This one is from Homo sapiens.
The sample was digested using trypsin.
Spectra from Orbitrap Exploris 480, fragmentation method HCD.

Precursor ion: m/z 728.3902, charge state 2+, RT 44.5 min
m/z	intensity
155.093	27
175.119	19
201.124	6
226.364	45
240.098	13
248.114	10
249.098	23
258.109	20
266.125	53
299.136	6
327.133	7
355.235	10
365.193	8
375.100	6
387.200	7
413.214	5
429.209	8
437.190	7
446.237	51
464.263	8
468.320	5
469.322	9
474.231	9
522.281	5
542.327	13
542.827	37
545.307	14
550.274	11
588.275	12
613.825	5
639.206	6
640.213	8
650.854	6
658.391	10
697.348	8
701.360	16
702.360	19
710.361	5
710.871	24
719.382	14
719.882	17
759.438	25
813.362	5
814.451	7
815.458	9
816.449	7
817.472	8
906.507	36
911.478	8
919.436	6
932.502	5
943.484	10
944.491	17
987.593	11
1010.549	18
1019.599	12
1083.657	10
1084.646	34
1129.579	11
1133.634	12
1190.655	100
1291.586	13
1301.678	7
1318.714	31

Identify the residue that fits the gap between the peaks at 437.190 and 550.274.
They sit 113.084 apart, and that matches leucine or isoleucine (L/I) (residue mass 113.084).

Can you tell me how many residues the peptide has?
It has 13 residues.

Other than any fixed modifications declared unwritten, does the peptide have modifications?
No modifications to list.

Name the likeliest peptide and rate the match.
HQGNLFTLVPSSR (99%)

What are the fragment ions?
175.119 = y1, 248.114 = b2-H2O, 249.098 = b2-NH3, 266.125 = b2, 413.214 = internal-QGNL, 429.209 = y4-NH3, 437.190 = b4, 446.237 = y4, 522.281 = a5, 545.307 = y5, 550.274 = b5, 650.854 = y12-H2O++, 658.391 = y6, 697.348 = b6, 719.382 = parent-H2O++, 719.882 = parent-NH3++, 759.438 = y7, 906.507 = y8, 911.478 = b8, 1010.549 = b9, 1019.599 = y9, 1133.634 = y10, 1190.655 = y11, 1301.678 = y12-NH3, 1318.714 = y12

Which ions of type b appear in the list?
b2, b4, b5, b6, b8 and b9.

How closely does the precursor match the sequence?
From the calculated m/z, 728.3888, an error of +1.9 ppm follows.

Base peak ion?
The ion y11 accounts for m/z 1190.655: the last 11 residues (GNLFTLVPSSR), charge 1+.